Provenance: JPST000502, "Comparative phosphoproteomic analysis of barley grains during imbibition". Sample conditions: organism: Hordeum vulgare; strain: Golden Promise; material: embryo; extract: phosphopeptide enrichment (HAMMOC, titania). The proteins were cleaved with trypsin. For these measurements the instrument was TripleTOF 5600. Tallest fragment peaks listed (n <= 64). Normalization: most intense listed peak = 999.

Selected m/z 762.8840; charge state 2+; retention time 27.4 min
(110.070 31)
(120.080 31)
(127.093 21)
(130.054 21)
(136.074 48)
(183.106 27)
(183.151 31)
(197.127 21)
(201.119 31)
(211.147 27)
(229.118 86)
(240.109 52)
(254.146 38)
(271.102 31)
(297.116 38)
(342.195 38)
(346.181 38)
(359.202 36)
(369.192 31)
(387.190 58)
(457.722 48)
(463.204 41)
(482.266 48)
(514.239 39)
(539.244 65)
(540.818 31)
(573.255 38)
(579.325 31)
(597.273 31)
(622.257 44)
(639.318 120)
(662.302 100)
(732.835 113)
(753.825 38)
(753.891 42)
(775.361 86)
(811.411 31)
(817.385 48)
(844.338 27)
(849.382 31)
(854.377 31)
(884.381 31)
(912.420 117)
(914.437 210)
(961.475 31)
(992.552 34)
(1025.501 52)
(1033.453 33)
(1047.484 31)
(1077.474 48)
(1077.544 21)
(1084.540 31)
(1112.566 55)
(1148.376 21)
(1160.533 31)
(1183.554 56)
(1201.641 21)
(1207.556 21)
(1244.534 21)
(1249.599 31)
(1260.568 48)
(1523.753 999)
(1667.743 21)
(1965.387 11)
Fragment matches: 775.361 [y7], 912.420 [y8], 1025.501 [y9], 1183.554 [y11], 229.118 [b2], 1249.599 [b12], 387.190 [y3-17], 573.255 [y5-17], 482.266 [b5-18], 201.119 [a2], 753.891 [p-18(2+)], 110.070 [imm(H)]
What it could be:
1) DLLASLHGQGEQEK 0.90
Formula: C64H105N19O24
Mass error: -3.0 ppm
Explained intensity: 18%
Backbone bonds with an ion: 6 of 13